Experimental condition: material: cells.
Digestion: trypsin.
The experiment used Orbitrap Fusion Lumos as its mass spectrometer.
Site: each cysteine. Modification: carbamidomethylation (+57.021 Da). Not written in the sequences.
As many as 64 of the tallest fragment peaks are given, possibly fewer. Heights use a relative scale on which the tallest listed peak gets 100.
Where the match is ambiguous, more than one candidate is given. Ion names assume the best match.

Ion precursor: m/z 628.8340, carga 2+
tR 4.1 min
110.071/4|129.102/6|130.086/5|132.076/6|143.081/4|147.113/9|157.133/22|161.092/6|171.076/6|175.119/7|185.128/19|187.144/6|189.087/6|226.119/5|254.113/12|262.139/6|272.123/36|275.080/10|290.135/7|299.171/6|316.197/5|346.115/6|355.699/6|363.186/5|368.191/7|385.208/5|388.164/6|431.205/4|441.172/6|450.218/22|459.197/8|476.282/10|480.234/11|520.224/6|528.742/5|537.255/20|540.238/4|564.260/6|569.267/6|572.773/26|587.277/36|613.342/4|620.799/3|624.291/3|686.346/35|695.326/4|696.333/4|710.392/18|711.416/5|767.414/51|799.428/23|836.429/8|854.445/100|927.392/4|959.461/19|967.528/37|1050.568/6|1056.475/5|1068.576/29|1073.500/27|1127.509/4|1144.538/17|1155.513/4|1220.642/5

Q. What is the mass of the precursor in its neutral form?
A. Mass (neutral) 1255.653 Da, computed as (m/z − 1.00728) × 2.

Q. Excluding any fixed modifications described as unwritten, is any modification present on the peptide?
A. The answer is no.

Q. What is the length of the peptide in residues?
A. Residue count: 12.

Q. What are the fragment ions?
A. y(8) 854.445; y(7) 767.414; y(9) 967.528; b(3)-H2O 272.123; y(10) 1068.576; y(6) 710.392; y(4) 476.282; y(8)-H2O 836.429; b(3) 290.135; y(1) 175.119; b(2)-H2O 171.076; a(2) 161.092; b(2) 189.087; a(3) 262.139; y(10)-H2O 1050.568; y(6)^2+ 355.699; b(4)-H2O 385.208; H immonium 110.071; y(5) 613.342

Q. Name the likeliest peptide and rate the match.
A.
1. STTLSGPHSTIR, probability 99%